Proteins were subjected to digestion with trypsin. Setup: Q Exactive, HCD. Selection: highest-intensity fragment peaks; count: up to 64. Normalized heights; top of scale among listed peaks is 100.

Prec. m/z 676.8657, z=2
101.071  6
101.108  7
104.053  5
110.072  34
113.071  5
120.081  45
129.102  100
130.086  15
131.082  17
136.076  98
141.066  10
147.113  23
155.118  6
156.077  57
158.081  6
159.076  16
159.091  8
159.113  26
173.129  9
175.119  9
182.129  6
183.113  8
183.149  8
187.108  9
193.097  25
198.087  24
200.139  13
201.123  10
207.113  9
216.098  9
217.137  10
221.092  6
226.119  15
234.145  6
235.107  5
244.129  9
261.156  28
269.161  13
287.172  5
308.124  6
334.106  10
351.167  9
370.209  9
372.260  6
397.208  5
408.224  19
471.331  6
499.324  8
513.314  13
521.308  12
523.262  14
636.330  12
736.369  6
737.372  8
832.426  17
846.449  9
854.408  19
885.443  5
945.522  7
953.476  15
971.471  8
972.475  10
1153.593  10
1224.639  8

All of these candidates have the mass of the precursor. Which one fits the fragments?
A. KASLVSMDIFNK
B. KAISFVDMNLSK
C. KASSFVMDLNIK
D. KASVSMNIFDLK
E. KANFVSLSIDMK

A

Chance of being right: 0.99
Fragment assignments: 147.113 = y1+, 261.156 = y2+, 408.224 = y3+, 521.308 = y4+, 636.330 = y5+, 854.408 = y7+, 953.476 = y8+, 1153.593 = y10+, 1224.639 = y11+, 200.139 = b2+, 287.172 = b3+, 499.324 = b5+, 832.426 = b8+, 129.102 = y1-H2O+, 130.086 = y1-NH3+, 244.129 = y2-NH3+, 182.129 = b2-H2O+, 183.113 = b2-NH3+, 269.161 = b3-H2O+, 101.108 = a1+, 471.331 = a5+, 334.106 = internal SMD, 104.053 = imm(M), 120.081 = imm(F)